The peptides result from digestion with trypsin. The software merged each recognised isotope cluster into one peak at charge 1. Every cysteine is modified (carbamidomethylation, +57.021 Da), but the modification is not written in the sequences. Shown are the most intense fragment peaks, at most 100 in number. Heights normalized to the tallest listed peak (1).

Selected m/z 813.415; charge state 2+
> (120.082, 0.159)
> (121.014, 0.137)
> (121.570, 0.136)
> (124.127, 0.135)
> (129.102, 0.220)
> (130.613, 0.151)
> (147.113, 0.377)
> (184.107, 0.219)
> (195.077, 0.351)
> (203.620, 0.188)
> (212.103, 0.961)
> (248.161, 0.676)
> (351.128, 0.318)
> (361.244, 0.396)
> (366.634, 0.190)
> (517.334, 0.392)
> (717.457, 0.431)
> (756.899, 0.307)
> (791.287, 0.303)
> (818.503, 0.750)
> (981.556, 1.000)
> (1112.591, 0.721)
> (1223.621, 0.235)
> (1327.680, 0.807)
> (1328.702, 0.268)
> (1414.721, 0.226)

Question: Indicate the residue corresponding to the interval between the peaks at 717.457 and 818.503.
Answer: They sit 101.046 apart, and that matches threonine (T) (residue mass 101.048).

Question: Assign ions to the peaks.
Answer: 147.113 is y1+ +K | 248.161 is y2+ +T | 361.244 is y3+ +I | 517.334 is y5+ +GV | 717.457 is y7+ +SL | 818.503 is y8+ +T | 981.556 is y9+ +Y | 1112.591 is y10+ +M | 1327.680 is y12+ +SQ | 1414.721 is y13+ +S | 212.103 is b2+ +NP | 129.102 is y1-H2O+ | 1223.621 is y11-NH3+ | 195.077 is b2-NH3+ | 184.107 is a2+

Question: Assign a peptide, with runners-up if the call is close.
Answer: NPSSQMYTSLGVITK [very strong]

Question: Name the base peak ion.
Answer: The peak at m/z 981.556 belongs to y9+, i.e. the last 9 residues (YTSLGVITK), charge 1+.

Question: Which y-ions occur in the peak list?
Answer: y1, y2, y3, y5, y7, y8, y9, y10, y12 and y13.